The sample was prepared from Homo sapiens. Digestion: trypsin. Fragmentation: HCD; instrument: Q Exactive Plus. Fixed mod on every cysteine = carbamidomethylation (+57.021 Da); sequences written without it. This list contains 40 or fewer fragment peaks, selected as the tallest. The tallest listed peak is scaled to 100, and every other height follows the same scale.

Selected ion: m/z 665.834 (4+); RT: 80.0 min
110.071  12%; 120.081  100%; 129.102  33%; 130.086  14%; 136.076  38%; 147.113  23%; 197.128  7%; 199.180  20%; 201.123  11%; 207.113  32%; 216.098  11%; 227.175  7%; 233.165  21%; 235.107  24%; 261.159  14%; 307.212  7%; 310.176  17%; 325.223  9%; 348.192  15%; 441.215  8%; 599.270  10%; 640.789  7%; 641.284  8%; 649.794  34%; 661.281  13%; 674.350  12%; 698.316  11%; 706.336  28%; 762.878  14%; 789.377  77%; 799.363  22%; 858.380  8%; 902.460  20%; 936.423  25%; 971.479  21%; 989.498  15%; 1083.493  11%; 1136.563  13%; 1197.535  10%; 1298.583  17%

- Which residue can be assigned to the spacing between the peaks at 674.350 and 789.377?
  A gap of 115.027 fits aspartate (D), residue mass 115.027.

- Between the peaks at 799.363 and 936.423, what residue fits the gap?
  A difference of 137.060 is observed; it matches histidine (H), residue mass 137.059.

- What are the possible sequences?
  KPVEGYDISFLITNFHTEQMYK (99%)

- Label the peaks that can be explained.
  H immonium at 110.071; F immonium at 120.081; y1-H2O at 129.102; y1-NH3 at 130.086; Y immonium at 136.076; y1 at 147.113; internal PV at 197.128; internal LI-CO at 199.180; internal IS at 201.123; internal SF-CO at 207.113; internal TN at 216.098; internal LI at 227.175; internal FL-CO at 233.165; internal SF at 235.107; internal FL at 261.159; b3-H2O at 307.212; y2 at 310.176; b3 at 325.223; internal ISF at 348.192; y3 at 441.215; y9²⁺ at 599.270; y10-H2O²⁺ at 640.789; y10-NH3²⁺ at 641.284; y10²⁺ at 649.794; internal PVEGYD at 661.281; b6 at 674.350; y5 at 698.316; y11²⁺ at 706.336; y12²⁺ at 762.878; b7 at 789.377; y6 at 799.363; b8 at 902.460; y7 at 936.423; b9-H2O at 971.479; b9 at 989.498; y8 at 1083.493; b10 at 1136.563; y9 at 1197.535; y10 at 1298.583

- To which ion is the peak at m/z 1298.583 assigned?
  m/z 1298.583 is labelled y10, which refers to the last 10 residues (TNFHTEQMYK), charge 1+.